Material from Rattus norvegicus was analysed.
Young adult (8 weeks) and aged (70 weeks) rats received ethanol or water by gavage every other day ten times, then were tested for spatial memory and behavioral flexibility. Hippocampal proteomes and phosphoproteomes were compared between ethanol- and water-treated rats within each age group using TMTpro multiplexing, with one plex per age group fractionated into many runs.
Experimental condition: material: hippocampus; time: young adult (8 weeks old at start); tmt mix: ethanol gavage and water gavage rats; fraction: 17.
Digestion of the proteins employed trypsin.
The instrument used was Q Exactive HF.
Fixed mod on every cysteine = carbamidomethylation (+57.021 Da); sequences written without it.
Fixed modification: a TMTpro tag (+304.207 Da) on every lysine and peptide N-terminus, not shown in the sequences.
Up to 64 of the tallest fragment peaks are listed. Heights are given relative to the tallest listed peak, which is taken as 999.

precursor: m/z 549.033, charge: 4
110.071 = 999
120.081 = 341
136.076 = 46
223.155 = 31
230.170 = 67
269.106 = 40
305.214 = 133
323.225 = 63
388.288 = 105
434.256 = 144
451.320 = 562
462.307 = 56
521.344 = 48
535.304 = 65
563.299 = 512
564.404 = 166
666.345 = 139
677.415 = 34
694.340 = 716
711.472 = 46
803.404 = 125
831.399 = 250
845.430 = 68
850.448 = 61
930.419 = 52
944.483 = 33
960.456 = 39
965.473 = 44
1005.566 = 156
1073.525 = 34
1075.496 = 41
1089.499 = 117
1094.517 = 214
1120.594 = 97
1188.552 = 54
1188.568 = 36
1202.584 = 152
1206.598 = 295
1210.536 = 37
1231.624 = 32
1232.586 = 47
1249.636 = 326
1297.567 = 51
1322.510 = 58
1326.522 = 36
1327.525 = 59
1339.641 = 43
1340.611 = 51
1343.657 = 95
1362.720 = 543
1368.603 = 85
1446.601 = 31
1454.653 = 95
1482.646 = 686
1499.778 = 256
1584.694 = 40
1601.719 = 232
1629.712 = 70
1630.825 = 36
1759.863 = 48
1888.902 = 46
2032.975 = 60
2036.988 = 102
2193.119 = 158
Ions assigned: 451.320 [y1]; 564.404 [y2]; 711.472 [y3]; 1120.594 [y7]; 1249.636 [y8]; 1362.720 [y9]; 1499.778 [y10]; 1630.825 [y11]; 1759.863 [y12]; 434.256 [b1]; 563.299 [b2]; 694.340 [b3]; 831.399 [b4]; 944.483 [b5]; 1073.525 [b6]; 1210.536 [b7]; 1297.567 [b8]; 1368.603 [b9]; 1482.646 [b10]; 1629.712 [b11]; 1231.624 [y8-H2O]; 535.304 [a2]; 666.345 [a3]; 803.404 [a4]; 1340.611 [a9]; 1454.653 [a10]; 1601.719 [a11]; 2193.119 [prec]; 269.106 [internal MH]; 110.071 [imm H]; 120.081 [imm F]; 305.214 [intact tag]
Top candidate: EEMHLEDSANFIK plus a sodium ion in place of a proton (+21.982 Da), site not determined (good, 90%)